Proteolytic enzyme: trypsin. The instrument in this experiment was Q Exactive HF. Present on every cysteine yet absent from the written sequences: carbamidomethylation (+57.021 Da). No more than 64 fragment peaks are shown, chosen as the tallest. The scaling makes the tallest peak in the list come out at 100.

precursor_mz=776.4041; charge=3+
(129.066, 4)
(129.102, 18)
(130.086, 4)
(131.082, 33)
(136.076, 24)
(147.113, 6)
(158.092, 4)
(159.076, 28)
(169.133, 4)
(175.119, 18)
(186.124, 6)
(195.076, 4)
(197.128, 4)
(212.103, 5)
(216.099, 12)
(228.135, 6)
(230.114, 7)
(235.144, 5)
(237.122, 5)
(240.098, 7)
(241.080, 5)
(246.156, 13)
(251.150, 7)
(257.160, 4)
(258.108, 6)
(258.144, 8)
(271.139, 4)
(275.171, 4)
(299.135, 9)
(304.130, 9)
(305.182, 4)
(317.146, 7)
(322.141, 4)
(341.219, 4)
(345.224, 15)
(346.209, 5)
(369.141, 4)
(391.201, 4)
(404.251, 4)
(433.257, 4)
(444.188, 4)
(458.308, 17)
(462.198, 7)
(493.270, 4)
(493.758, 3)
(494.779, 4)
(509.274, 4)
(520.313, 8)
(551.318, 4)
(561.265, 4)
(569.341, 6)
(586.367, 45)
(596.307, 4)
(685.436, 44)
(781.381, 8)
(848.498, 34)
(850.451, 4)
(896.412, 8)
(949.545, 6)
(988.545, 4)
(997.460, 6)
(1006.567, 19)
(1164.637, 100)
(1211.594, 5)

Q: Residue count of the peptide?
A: It has 21 residues.

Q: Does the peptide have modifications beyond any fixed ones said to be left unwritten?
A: Yes, it has deamidation on N14.

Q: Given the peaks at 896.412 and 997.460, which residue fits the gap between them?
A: The two peaks differ by 101.048; this matches threonine (T), residue mass 101.048.

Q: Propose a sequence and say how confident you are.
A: QEQGKPVVHLTLTN(+0.98)GQSYAQK
Assignment confidence: 99%

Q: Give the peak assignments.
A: [(129.102, "y1-H2O"), (130.086, "y1-NH3"), (136.076, "immonium Y"), (147.113, "y1"), (230.114, "a2"), (240.098, "b2-H2O"), (241.080, "b2-NH3"), (257.160, "y2-H2O"), (258.108, "b2"), (258.144, "y2-NH3"), (275.171, "y2"), (346.209, "y3"), (369.141, "b3-NH3"), (391.201, "y7++"), (493.270, "b9-H2O++"), (493.758, "b9-NH3++"), (509.274, "y4"), (596.307, "y5"), (781.381, "y7"), (896.412, "y8"), (997.460, "y9"), (1211.594, "y11")]

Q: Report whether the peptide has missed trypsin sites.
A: No.

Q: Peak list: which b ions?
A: b2.